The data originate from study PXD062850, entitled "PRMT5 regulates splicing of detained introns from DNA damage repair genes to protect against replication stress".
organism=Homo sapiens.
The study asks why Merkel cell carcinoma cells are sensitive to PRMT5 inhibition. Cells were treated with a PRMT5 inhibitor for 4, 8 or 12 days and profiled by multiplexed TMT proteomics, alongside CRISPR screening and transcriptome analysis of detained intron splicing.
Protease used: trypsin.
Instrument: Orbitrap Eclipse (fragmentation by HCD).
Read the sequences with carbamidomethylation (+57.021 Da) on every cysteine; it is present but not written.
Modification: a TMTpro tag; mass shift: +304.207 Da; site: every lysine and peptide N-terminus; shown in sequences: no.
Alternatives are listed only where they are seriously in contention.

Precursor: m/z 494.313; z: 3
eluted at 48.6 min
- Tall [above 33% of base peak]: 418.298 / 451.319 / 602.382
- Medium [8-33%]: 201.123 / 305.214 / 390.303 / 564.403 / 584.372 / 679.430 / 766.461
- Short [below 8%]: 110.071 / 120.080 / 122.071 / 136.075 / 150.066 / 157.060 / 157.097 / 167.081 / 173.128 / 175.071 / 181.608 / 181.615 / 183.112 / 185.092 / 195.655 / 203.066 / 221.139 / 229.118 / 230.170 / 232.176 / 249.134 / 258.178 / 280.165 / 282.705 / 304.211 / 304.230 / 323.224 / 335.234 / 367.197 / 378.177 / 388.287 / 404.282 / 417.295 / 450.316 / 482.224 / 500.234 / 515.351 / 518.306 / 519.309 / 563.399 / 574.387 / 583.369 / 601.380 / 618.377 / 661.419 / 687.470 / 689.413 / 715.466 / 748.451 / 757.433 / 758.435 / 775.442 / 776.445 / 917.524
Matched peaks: y1 at 451.319 | y2 at 564.403 | y2(2+) at 282.705 | y3 at 679.430 | y4 at 766.461 | b1 at 418.298 | b2 at 515.351 | b3 at 602.382 | b4 at 715.466 | b6 at 917.524 | y3-H2O at 661.419 | y4-H2O at 748.451 | b3-H2O at 584.372 | a1 at 390.303 | a3 at 574.387 | a4 at 687.470 | internal PS-CO at 157.097 | internal PS-H2O at 167.081 | internal SI-CO at 173.128 | internal SD-CO at 175.071 | internal SI-H2O at 183.112 | internal PS at 185.092 | internal SI at 201.123 | internal SD at 203.066 | internal DL at 229.118 | internal PSISD at 500.234 | tag ion at 305.214
Sequences that fit:
1. IPSISDLK, firm, 99%
Share of listed intensity explained: 79%
Bond coverage: 7 of 7
Protein match: Elongation factor G, mitochondrial (GFM1, Q96RP9)
Residues: 273-280
Protein's organism: Homo sapiens